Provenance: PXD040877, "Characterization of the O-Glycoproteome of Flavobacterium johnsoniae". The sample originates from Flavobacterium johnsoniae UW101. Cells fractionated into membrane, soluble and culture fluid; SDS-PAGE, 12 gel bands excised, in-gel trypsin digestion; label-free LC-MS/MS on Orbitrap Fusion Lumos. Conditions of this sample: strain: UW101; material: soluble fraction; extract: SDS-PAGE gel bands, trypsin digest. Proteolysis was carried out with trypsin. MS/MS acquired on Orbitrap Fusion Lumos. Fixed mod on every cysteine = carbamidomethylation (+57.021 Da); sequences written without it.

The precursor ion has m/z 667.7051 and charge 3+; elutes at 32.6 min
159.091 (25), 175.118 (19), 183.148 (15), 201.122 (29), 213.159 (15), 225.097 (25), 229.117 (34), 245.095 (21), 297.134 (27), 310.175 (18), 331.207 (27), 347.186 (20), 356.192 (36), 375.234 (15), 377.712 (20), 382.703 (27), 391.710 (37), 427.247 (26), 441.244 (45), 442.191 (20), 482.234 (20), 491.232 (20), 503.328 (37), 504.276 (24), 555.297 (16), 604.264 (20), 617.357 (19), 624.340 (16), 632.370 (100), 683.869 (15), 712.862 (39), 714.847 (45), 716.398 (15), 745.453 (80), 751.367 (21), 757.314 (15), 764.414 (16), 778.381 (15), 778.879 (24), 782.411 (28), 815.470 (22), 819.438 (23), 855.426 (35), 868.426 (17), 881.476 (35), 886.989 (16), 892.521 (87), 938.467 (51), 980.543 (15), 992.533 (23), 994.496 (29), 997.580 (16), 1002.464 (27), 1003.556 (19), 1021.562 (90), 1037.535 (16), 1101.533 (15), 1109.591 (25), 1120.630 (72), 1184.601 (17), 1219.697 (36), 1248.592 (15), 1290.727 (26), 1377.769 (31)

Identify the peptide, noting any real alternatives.
KTAVSHSAVVEFIESLRK
Posterior probability: 99%
Runners-up: none

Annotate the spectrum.
int. SL (201.122), int. SH (225.097), int. VE (229.117), b7-H2O++ (347.186), b7++ (356.192), b8-H2O++ (382.703), b8++ (391.710), b9++ (441.244), y4 (503.328), b11++ (555.297), b6 (624.340), y5 (632.370), y6 (745.453), b8 (782.411), b9 (881.476), y7 (892.521), b10 (980.543), y8-H2O (1003.556), y8 (1021.562), b11 (1109.591), y9 (1120.630), y10 (1219.697), y11 (1290.727), y12 (1377.769)